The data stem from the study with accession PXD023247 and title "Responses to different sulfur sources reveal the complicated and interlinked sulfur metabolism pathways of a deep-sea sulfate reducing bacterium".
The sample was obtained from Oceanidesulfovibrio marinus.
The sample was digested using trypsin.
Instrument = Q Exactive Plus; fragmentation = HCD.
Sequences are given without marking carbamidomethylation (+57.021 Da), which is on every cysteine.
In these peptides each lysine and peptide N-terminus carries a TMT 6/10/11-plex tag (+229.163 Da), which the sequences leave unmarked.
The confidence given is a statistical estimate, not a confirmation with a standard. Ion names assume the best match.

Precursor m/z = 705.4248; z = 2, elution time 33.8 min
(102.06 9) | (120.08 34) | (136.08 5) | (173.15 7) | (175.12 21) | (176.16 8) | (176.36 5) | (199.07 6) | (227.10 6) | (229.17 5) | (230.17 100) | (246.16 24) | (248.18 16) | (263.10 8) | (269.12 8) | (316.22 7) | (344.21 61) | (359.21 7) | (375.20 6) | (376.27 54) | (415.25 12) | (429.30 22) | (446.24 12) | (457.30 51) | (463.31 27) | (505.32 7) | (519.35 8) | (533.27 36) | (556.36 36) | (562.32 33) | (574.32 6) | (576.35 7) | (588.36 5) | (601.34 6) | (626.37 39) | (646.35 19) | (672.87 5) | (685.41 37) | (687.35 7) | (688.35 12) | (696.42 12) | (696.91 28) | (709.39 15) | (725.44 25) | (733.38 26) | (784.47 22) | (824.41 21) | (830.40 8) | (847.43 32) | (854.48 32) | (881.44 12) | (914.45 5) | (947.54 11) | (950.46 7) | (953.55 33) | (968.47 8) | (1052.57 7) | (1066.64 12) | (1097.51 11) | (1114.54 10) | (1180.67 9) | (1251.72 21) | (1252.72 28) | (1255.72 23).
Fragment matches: [(102.06, "imm E"), (136.08, "imm Y"), (230.17, "whole tag"), (316.22, "a1"), (344.21, "b1"), (376.27, "y1"), (429.30, "a2"), (457.30, "b2"), (463.31, "y2"), (556.36, "b3"), (626.37, "y3"), (685.41, "b4"), (696.42, "parent-H2O++"), (696.91, "parent-NH3++"), (725.44, "y4"), (784.47, "b5"), (854.48, "y5"), (947.54, "b6"), (953.55, "y6"), (1066.64, "y7")]
Best hit: NIVEVYSK (confidence 0.99)
Elemental formula: C59[13C]8H110N12[15N]2O18
Theoretical neutral mass: 1408.8332 Da
Intensity explained: 52%
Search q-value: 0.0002
Source protein: Dissimilatory-type sulfite reductase subunit beta (dsrB, A0A6P1ZKV4)
Species: Oceanidesulfovibrio marinus
Observed mass: 1408.835 Da
Order taken from the database: none